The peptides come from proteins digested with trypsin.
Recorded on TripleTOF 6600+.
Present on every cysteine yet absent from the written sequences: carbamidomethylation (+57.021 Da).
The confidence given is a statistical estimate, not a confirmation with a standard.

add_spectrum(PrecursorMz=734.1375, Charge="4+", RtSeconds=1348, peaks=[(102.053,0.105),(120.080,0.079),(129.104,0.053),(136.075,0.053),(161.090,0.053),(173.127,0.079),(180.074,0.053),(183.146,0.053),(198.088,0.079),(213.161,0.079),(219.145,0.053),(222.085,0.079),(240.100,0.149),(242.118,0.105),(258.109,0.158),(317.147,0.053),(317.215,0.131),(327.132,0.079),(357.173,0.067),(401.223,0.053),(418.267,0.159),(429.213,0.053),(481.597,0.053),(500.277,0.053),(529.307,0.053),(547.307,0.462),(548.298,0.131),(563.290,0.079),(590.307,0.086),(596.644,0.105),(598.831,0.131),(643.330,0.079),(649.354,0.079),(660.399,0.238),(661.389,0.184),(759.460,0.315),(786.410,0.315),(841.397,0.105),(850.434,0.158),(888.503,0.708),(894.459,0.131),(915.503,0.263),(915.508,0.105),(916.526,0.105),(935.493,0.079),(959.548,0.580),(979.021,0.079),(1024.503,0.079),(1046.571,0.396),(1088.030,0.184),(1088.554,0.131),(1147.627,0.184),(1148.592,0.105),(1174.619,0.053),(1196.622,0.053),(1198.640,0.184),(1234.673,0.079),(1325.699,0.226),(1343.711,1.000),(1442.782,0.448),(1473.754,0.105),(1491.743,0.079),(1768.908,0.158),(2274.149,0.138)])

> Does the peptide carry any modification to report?
Yes, the peptide carries cyclisation to pyroglutamate on the N-terminus.

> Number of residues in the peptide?
Number of residues: 27.

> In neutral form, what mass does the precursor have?
Multiplying (m/z − 1.00728) by 4 gives a neutral mass of 2932.521 Da.

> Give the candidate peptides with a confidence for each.
* [-17.0265]-QKKPIHAEPPSFVEQSTSAEVLETGIK, confident

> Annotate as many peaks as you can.
317.215 [y3]; 418.267 [y4]; 547.307 [y5]; 660.399 [y6]; 759.460 [y7]; 888.503 [y8]; 959.548 [y9]; 1046.571 [y10]; 1147.627 [y11]; 1234.673 [y12]; 1491.743 [y14]; 915.503 [b8]; 1196.622 [b11]; 598.831 [b11²⁺]; 1343.711 [b12]; 1442.782 [b13]; 481.597 [b13³⁺]; 786.410 [b14²⁺]; 850.434 [b15²⁺]; 1088.030 [b20²⁺]; 2274.149 [b21]; 529.307 [y5-H2O]; 1473.754 [y14-H2O]; 590.307 [b11-NH3²⁺]; 1325.699 [b12-H2O]; 1768.908 [b16-H2O]; 935.493 [b17-H2O²⁺]; 213.161 [internal VL]; 258.109 [internal EQ]; 317.147 [internal QST]; 429.213 [internal PPSF]; 120.080 [imm(F)]